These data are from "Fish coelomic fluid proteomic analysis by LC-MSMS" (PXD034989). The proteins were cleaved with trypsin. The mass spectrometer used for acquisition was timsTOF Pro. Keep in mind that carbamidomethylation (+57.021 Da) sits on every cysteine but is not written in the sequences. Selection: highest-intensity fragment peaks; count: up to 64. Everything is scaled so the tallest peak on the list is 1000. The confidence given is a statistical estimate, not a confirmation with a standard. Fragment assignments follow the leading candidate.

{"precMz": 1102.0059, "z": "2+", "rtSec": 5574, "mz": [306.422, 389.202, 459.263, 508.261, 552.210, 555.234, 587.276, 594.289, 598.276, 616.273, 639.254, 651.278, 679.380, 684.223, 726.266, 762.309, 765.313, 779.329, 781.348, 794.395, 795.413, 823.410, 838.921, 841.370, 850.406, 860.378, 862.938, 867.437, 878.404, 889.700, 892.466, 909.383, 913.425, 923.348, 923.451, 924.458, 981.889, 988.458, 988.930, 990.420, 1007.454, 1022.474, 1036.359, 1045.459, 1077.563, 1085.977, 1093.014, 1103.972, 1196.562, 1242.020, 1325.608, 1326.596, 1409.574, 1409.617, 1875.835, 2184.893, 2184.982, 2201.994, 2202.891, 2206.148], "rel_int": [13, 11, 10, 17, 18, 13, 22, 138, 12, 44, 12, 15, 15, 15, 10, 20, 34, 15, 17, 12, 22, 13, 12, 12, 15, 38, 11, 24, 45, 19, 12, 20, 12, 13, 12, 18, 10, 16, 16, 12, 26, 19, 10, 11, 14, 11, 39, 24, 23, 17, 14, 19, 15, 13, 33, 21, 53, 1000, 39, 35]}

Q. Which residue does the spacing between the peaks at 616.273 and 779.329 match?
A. The difference is 163.056, which corresponds to tyrosine (Y), residue mass 163.063.

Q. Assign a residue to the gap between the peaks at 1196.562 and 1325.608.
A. That is a gap of 129.046, so it matches glutamate (E) (residue mass 129.043).

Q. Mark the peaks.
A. {"y5": 594.29, "y7 +SL": 794.40, "y8 +E": 923.45, "y10 +SW": 1196.56, "y11 +E": 1325.61, "y16(2+)": 988.46, "y17(2+) +N": 1045.46, "b5": 616.27, "b6 +Y": 779.33, "b7 +V": 878.40, "b8 +E": 1007.45, "b11 +SWE": 1409.62, "b5-18": 598.28, "b6-17": 762.31, "b8-17": 990.42, "a7": 850.41, "precursor-18(2+)": 1093.01, "internal LCDY": 552.21}

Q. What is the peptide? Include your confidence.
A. INLCDYVESWESLSMTQK, firm, 99%

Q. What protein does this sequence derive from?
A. Metalloproteinase inhibitor 2 (A0A8C1S776, Cyprinus carpio), residues 121 to 138 (shared; other genes: 3).